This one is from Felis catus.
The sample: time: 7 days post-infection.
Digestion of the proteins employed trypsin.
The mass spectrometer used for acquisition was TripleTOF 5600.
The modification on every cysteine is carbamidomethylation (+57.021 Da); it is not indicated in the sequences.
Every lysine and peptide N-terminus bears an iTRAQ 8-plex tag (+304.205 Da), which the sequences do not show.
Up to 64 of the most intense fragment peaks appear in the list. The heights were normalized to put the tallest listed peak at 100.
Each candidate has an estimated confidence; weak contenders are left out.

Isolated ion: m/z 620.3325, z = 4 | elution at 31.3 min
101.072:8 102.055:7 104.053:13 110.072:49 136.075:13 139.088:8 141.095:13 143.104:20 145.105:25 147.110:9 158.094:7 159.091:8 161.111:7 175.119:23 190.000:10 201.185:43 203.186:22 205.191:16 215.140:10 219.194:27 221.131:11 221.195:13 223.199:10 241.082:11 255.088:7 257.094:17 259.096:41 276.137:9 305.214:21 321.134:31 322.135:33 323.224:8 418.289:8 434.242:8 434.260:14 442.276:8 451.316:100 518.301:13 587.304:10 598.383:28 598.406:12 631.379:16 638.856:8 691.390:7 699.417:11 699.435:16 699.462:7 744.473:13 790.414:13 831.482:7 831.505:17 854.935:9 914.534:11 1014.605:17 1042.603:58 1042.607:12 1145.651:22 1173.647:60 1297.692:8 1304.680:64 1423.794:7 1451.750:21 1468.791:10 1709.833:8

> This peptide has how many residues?
15 residues in total.

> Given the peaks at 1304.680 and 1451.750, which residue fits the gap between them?
The step is 147.070; phenylalanine (F) has residue mass 147.068 and matches it.

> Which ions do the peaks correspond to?
y1: 451.316
b8: 1304.680
b7: 1173.647
b6: 1042.603
y2: 598.383
a7: 1145.651
b9: 1451.750
intact tag: 305.214
a6: 1014.605
y3: 699.435
b1: 434.260
immonium M: 104.053
b10++: 790.414
b5: 914.534
b11++: 854.935
immonium Q: 101.072
immonium E: 102.055

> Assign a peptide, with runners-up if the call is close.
{"EQRPVQMMFQEATFK": "almost certain"}

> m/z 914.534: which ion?
The ion at m/z 914.534 is b5, corresponding to the first 5 residues (EQRPV), charge 1+.

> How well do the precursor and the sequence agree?
We calculate m/z 620.3328, so the error is -0.5 ppm.

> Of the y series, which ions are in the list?
y1, y2 and y3.

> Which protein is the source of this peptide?
Serpin domain-containing protein (SERPINB9, A0ABI7XTT4), residues 263 to 277.